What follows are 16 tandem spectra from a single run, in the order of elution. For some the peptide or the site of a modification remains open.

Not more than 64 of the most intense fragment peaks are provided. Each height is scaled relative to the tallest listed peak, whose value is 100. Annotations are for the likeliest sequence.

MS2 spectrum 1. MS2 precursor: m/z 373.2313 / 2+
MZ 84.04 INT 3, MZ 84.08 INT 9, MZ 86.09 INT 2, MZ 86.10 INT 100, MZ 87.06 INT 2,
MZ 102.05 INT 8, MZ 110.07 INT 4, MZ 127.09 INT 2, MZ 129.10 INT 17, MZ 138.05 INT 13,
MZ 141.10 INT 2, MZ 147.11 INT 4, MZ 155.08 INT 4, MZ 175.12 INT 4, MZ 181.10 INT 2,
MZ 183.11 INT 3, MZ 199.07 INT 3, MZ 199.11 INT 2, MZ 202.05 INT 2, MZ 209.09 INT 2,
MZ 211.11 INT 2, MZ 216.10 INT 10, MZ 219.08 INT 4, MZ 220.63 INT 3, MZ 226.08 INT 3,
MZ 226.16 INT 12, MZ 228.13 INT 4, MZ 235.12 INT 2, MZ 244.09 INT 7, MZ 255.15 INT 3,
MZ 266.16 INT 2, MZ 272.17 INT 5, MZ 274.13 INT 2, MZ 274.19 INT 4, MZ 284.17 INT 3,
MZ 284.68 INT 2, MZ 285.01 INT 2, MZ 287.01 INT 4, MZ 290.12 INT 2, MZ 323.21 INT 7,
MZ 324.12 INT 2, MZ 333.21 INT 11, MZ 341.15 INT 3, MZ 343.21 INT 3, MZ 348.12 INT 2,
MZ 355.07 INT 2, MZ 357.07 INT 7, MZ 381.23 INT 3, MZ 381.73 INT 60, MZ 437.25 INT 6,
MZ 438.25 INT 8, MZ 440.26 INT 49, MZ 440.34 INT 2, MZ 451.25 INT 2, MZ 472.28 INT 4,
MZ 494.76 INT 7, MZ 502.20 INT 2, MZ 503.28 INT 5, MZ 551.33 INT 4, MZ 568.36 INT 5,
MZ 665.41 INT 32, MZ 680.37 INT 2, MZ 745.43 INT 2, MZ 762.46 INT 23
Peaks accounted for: no ion series assigned
Top hit: not identified
Observed mass: 744.448 Da
Part of the spectrum fits: AM[Oxidation]AM[Oxidation]ELGPHK (3+), giving y1 147.11, b2 219.08, y2 284.17, b3 290.12, y3 381.23, y4 438.25, y5 551.33, y6 680.37

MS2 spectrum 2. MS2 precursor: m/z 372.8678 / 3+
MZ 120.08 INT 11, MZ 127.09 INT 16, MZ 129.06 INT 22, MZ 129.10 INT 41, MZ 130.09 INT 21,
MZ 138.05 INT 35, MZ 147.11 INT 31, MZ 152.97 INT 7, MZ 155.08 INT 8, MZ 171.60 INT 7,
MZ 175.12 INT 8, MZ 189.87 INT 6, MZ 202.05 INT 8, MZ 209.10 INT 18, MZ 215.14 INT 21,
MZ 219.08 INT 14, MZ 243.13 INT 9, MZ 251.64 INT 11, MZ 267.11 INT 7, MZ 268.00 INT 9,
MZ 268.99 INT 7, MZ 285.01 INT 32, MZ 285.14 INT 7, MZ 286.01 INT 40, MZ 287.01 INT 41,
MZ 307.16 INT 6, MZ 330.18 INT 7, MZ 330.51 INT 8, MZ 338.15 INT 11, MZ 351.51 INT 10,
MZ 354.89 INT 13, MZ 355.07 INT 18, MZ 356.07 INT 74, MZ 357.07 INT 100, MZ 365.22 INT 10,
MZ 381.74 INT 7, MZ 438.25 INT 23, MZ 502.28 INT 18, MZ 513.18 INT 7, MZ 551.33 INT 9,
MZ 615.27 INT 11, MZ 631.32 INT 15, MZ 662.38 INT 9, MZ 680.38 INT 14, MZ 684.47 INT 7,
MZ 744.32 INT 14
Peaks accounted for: no ion series assigned
Top hit: unknown
Observed mass: 1115.582 Da

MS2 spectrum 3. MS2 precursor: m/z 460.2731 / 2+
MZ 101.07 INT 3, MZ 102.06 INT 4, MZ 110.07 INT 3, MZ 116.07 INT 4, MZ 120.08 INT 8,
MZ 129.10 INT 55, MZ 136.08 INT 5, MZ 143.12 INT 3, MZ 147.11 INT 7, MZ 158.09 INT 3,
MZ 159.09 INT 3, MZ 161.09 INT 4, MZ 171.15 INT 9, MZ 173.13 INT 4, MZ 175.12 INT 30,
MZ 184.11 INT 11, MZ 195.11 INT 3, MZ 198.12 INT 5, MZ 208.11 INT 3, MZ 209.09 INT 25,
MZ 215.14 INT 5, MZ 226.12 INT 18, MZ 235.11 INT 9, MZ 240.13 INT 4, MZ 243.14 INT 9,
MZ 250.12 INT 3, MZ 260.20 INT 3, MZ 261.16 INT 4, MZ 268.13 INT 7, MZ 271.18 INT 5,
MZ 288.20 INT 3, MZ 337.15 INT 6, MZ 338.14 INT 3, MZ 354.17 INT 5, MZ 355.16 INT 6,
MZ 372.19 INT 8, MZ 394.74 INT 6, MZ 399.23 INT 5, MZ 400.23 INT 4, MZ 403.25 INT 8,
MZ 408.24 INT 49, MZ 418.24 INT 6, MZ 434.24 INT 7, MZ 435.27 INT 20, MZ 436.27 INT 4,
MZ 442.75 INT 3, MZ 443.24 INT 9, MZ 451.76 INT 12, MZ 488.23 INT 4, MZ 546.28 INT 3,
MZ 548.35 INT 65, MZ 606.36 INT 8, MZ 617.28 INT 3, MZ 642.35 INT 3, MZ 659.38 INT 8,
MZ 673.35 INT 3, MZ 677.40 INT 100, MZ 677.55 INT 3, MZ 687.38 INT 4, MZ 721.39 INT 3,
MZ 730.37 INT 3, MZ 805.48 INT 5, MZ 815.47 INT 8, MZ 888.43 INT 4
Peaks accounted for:
ion	m/z
y5	677.40
y4	548.35
y1	175.12
y3	435.27
b2-NH3	226.12
parent-NH3^2+	451.76
b2	243.14
y5-H2O	659.38
imm F	120.08
b3	372.19
y6^2+	403.25
y6-NH3^2+	394.74
y3-NH3	418.24
b3-NH3	355.16
y2-NH3	271.18
y6	805.48
b3-H2O	354.17
int IF	261.16
imm E	102.06
y2	288.20
y1-NH3	158.09
Top hit: NKEIFLR
Conf.: 95%
Not ruled out: -
PTMs: none
Theoretical neutral mass: 918.5287 Da
Mass error: +3.2 ppm
Observed mass: 918.532 Da
Residues whose order the peaks leave open: none

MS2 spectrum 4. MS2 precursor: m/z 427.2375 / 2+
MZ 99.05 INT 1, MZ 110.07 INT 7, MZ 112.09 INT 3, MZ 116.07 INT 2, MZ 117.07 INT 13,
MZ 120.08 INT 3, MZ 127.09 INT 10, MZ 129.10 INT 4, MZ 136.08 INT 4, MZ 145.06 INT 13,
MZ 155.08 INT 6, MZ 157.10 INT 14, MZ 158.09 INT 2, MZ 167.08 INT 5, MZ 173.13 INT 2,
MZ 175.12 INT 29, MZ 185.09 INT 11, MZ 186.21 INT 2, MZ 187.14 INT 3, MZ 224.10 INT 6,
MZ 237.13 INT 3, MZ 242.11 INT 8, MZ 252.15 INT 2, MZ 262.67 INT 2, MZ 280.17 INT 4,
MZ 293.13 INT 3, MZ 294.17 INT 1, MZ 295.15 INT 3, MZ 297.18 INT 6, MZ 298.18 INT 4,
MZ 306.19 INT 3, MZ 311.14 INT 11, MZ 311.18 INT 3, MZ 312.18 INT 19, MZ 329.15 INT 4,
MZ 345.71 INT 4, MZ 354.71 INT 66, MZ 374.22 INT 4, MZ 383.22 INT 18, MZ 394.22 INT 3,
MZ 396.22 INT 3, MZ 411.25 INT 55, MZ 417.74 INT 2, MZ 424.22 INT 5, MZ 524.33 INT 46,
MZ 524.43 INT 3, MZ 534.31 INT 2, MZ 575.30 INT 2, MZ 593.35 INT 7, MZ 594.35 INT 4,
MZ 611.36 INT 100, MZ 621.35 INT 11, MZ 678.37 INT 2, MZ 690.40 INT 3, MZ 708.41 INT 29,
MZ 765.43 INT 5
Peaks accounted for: no ion series assigned
Top hit: no peptide assigned
Observed mass: 852.460 Da

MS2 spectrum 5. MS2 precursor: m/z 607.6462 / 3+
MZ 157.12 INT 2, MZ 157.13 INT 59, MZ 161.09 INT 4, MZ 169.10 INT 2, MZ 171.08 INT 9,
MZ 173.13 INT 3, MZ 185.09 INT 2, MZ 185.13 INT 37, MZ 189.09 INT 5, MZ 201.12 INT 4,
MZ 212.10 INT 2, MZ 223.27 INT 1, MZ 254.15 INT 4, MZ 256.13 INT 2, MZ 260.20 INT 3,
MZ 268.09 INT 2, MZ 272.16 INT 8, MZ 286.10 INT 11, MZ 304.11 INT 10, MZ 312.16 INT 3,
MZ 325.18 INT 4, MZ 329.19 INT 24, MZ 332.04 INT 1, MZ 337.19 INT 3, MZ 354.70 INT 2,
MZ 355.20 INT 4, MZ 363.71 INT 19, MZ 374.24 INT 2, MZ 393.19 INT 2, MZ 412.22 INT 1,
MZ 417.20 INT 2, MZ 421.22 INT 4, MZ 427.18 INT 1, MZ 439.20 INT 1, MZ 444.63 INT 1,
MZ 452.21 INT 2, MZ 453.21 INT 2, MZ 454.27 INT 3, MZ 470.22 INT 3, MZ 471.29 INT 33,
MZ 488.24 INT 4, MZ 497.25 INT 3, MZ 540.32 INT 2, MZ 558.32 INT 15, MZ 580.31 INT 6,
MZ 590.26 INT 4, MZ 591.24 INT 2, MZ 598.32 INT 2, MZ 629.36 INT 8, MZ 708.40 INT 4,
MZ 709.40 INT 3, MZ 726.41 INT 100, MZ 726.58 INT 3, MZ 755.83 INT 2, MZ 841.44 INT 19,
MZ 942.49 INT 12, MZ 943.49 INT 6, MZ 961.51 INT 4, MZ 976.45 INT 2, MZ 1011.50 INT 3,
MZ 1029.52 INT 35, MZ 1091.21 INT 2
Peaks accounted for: no ion series assigned
Top hit: no reliable match
Observed mass: 1819.917 Da
Part of the spectrum fits: ALSTDPASPNLK (2+), giving b2 185.13, y2 260.20, b3 272.16, y3 374.24, y4 471.29, b5 488.24, y5 558.32, y6 629.36, y7 726.41, y8 841.44, y9 942.49, y10 1029.52

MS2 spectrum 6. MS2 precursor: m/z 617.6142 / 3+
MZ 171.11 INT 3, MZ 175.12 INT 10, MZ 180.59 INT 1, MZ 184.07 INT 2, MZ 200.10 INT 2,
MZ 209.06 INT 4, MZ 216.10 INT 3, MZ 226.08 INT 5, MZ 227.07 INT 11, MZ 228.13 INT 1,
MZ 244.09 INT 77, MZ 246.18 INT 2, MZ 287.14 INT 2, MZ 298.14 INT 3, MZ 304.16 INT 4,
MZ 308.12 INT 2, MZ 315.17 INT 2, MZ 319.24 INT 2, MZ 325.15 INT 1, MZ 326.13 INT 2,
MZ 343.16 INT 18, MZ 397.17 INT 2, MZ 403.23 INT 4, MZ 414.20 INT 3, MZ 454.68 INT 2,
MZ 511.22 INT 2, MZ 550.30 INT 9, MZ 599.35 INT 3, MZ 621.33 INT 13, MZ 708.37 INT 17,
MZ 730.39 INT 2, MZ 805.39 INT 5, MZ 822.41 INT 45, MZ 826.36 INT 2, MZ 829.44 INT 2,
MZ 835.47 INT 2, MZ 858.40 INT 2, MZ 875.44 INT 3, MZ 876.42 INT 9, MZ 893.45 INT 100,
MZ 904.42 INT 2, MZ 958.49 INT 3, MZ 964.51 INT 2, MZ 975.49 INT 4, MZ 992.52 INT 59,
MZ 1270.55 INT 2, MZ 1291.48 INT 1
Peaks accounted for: no ion series assigned
Top hit: no reliable match
Observed mass: 1849.821 Da
Part of the spectrum fits: DQVANSAFVER (2+), giving y1 175.12, b2 244.09, y2 304.16, b3 343.16, y3 403.23, b4 414.20, y4 550.30, y5 621.33, y6 708.37, y7 822.41, y8 893.45, y9 992.52

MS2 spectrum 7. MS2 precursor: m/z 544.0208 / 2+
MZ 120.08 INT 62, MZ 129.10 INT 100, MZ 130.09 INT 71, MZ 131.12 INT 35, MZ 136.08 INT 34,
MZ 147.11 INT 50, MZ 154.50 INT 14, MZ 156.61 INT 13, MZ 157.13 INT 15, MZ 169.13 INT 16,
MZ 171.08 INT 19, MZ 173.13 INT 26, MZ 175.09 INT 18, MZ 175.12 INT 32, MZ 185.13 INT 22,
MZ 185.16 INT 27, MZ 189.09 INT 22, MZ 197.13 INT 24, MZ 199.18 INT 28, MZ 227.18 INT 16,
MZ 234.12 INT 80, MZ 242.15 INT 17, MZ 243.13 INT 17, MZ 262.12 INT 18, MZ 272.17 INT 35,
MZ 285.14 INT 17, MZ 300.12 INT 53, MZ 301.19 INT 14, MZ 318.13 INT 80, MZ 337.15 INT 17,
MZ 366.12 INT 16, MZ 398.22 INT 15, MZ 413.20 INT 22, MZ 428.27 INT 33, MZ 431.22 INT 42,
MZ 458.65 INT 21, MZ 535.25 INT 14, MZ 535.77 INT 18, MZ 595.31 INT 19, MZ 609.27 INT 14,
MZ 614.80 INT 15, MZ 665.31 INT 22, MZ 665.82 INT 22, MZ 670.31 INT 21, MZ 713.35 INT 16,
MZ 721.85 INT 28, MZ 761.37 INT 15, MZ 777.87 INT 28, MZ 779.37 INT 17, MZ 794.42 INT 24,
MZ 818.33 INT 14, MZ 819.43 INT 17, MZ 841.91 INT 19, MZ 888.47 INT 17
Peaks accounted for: no ion series assigned
Top hit: none found
Observed mass: 1086.027 Da

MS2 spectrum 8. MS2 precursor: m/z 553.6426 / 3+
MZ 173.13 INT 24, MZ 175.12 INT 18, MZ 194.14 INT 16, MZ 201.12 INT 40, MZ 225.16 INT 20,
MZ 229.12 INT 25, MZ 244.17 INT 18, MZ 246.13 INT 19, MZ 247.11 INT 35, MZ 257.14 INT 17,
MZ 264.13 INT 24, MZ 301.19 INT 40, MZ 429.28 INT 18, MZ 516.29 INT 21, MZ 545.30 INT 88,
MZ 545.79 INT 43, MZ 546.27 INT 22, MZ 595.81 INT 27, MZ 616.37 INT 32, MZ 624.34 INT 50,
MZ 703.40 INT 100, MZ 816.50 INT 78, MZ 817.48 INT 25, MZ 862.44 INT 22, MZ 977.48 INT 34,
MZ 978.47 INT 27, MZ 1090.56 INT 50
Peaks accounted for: no ion series assigned
Top hit: not identified
Observed mass: 1657.906 Da

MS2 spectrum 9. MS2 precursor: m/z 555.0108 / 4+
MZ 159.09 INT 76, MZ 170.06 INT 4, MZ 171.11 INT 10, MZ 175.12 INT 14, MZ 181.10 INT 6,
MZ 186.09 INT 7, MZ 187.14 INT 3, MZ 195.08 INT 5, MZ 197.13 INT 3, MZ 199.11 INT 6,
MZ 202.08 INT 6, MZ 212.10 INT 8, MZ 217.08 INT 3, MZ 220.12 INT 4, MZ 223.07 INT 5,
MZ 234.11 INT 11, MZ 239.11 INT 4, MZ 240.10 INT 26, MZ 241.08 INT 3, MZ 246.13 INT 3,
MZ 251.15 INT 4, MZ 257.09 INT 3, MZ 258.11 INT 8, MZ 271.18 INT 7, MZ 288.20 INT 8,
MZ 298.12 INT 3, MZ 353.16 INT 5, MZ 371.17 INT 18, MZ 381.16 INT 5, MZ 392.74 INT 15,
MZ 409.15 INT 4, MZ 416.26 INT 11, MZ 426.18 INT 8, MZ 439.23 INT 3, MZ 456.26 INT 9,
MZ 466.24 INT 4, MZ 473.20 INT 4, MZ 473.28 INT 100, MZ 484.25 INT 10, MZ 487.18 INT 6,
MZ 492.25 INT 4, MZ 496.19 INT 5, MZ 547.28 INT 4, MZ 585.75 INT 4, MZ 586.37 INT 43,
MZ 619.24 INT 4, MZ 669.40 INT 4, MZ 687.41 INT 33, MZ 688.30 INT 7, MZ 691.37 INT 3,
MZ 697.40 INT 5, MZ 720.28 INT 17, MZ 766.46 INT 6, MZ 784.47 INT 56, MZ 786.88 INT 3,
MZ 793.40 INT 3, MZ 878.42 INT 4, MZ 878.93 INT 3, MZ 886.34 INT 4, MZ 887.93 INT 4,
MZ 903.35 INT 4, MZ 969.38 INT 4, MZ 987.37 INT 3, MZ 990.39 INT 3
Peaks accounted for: no ion series assigned
Top hit: no peptide assigned
Observed mass: 2216.014 Da

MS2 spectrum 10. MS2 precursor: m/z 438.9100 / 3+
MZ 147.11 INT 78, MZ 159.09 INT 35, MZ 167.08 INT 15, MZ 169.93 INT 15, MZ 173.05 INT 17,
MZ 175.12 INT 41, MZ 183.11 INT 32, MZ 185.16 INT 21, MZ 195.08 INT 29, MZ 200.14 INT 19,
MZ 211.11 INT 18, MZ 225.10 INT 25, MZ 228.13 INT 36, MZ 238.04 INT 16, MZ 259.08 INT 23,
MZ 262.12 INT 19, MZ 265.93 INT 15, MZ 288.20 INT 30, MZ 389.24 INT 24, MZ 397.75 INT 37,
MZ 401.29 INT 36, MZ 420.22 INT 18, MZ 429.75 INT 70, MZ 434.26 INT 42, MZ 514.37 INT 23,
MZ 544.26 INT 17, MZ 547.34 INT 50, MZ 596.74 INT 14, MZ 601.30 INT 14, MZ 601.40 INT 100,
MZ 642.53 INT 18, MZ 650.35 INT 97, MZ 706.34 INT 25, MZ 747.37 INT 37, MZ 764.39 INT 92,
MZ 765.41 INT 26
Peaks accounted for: no ion series assigned
Top hit: no confident match
Observed mass: 1313.708 Da

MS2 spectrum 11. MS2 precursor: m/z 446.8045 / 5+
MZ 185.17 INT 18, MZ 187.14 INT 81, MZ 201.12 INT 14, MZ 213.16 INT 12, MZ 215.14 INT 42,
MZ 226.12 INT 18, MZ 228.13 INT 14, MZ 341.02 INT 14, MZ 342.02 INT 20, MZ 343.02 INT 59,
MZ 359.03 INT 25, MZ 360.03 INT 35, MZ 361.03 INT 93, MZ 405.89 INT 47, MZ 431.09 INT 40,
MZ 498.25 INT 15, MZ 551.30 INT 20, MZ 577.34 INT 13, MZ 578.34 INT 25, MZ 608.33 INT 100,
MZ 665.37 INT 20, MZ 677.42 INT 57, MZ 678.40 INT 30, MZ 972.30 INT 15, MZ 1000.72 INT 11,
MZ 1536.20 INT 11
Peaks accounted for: no ion series assigned
Top hit: no reliable match
Observed mass: 2228.986 Da

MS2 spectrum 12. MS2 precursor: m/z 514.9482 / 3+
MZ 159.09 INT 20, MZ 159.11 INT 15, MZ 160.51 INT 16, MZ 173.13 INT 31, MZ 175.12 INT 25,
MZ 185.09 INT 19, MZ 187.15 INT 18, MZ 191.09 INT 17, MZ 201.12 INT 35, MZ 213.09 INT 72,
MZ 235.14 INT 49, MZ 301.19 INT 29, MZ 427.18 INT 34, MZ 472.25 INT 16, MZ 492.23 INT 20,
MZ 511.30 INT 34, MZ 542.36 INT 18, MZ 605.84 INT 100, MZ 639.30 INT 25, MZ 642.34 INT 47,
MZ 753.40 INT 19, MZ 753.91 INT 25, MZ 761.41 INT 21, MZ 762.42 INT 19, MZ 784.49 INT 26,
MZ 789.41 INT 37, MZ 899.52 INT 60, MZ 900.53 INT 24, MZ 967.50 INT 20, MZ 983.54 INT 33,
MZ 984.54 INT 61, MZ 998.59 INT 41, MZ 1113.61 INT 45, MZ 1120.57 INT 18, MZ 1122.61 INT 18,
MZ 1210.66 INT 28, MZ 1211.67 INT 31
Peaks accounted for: no ion series assigned
Top hit: none found
Observed mass: 1541.823 Da

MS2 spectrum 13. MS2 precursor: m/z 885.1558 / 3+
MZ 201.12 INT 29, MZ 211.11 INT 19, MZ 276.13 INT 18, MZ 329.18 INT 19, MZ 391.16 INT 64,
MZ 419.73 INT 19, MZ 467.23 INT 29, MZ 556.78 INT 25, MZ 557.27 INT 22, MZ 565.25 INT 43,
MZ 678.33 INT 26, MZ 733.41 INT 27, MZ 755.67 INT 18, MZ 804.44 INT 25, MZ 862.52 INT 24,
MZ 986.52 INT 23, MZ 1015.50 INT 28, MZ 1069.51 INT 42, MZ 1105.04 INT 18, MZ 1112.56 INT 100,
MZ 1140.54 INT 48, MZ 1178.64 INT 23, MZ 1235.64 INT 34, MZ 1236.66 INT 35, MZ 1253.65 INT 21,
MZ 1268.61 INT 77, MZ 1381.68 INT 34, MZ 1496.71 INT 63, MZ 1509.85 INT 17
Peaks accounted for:
ion	m/z
y13	1235.64
b5-H2O	467.23
a2	201.12
y7	733.41
y8	804.44
y12	1178.64
b2-H2O	211.11
Top hit: EVANAVVRPLGQALGTSSVAGSESLLK
Conf.: 60%
Not ruled out: another sequence or form (40%)
Observed mass: 2652.446 Da

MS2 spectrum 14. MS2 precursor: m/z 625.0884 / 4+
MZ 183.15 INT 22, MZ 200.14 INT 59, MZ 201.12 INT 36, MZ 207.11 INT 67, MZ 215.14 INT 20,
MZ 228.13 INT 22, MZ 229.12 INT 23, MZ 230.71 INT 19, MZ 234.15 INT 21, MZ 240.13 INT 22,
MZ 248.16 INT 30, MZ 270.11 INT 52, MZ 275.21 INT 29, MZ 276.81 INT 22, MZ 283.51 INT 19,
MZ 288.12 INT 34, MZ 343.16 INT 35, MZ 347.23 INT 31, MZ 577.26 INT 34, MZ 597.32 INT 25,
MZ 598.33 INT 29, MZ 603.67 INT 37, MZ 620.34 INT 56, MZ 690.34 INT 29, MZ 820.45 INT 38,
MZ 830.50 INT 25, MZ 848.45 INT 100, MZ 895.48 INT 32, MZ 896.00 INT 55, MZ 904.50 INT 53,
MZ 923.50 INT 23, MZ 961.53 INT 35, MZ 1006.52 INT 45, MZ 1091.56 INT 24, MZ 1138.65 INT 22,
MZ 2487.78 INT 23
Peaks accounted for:
ion	m/z
a2	207.11
y16^2+	904.50
y14^2+	820.45
int NID	343.16
b5	577.26
y2	275.21
b6	690.34
y7	830.50
Top hit: AYNIDIPATQQTTHIEALLEKK
Conf.: 60%
Not ruled out: another sequence or form (40%)
Observed mass: 2496.324 Da

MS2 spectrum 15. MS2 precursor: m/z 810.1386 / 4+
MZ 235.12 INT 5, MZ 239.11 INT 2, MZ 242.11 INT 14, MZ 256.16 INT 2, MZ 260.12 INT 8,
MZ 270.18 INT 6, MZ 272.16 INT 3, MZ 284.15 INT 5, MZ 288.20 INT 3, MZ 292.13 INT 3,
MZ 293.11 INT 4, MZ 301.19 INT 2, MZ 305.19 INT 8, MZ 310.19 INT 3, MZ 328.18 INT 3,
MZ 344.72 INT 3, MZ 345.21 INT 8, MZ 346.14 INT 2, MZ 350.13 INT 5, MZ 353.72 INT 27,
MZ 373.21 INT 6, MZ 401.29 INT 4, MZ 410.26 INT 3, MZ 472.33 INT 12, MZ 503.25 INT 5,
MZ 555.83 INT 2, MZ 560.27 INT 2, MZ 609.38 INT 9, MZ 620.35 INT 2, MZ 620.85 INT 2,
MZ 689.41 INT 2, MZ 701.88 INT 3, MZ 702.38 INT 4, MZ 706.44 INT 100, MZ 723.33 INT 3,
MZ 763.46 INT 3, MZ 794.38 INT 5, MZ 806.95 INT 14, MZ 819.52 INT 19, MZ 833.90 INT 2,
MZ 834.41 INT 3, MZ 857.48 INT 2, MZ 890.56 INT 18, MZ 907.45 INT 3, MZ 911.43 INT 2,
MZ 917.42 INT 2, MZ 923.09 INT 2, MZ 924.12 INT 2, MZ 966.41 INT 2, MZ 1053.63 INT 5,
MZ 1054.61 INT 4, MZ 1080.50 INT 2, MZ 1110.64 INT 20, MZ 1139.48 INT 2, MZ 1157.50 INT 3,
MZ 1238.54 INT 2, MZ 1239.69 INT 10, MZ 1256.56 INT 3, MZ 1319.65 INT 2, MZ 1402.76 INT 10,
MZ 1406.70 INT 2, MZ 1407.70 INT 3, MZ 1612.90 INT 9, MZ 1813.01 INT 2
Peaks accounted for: no ion series assigned
Top hit: no peptide assigned
Observed mass: 3236.525 Da

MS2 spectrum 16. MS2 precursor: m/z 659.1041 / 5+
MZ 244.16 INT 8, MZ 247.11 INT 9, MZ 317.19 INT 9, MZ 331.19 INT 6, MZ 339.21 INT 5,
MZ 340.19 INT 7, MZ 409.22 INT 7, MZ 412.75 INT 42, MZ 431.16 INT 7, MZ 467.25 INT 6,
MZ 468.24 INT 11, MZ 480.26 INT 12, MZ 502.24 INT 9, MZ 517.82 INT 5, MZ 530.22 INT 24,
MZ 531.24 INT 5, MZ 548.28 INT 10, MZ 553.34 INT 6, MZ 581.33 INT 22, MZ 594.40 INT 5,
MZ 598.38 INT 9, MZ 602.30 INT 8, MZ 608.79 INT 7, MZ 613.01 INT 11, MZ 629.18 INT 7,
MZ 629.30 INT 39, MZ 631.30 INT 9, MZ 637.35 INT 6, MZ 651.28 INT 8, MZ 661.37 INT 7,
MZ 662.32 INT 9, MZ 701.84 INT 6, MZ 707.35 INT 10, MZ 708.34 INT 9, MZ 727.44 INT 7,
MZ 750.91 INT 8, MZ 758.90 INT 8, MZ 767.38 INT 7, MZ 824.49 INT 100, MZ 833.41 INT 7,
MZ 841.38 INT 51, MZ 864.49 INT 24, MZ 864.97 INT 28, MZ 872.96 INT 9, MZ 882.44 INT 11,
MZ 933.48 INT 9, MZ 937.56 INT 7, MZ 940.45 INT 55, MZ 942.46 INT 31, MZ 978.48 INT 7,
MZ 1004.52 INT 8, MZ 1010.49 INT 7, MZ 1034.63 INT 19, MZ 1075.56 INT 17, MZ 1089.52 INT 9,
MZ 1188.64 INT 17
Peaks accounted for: no ion series assigned
Top hit: no reliable match
Observed mass: 3290.484 Da
Part of the spectrum fits: VPDM[Oxidation]AVPDVPLPELQLPK (3+), giving y2 244.16, b5 530.22, b6 629.30, y7 824.49, b8 841.38, b9 940.45, y9 1034.63

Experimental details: Sample from Mus musculus. Peptides were generated by digestion with trypsin. MS/MS on Orbitrap Exploris 480, fragmentation by HCD.